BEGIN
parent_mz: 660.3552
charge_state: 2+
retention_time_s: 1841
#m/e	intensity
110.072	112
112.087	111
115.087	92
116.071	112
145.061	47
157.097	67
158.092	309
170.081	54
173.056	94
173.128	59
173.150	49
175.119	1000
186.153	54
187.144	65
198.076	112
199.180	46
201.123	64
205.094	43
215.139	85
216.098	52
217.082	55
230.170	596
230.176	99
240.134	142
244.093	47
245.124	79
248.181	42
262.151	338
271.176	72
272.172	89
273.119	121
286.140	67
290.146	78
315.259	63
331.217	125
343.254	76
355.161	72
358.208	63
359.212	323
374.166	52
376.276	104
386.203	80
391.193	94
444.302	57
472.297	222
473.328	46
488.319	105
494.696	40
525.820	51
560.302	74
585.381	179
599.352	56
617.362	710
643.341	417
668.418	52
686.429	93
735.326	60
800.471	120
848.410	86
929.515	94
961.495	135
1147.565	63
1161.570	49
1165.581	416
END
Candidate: [TMT6plex]-EILTNEESR (confidence 0.99)
Modified residues: a TMT 6/10/11-plex tag on the N-terminus; Molecular formula: C52[13C]4H95N14[15N]O21; Intensity explained: 48%; Taxon: Homo sapiens; Observed mass: 1318.696 Da; Order not shown by the fragments: none
Annotated peaks: 175.119 [y_1]; 262.151 [y_2]; 391.193 [y_3]; 735.326 [y_6]; 848.410 [y_7]; 961.495 [y_8]; 359.212 [b_1]; 472.297 [b_2]; 585.381 [b_3]; 686.429 [b_4]; 800.471 [b_5]; 929.515 [b_6]; 158.092 [y_1-NH3]; 245.124 [y_2-NH3]; 374.166 [y_3-NH3]; 668.418 [b_4-H2O]; 331.217 [a_1]; 444.302 [a_2]; 112.087 [R-NH3 immonium]; 230.170 [whole tag]

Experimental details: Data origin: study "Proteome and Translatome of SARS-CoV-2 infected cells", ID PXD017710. Origin (species): Homo sapiens. The sample: run type: fraction series; material: cells; fraction: 1. The peptides result from digestion with trypsin. The instrument was Q Exactive HF, and the fragmentation method was HCD.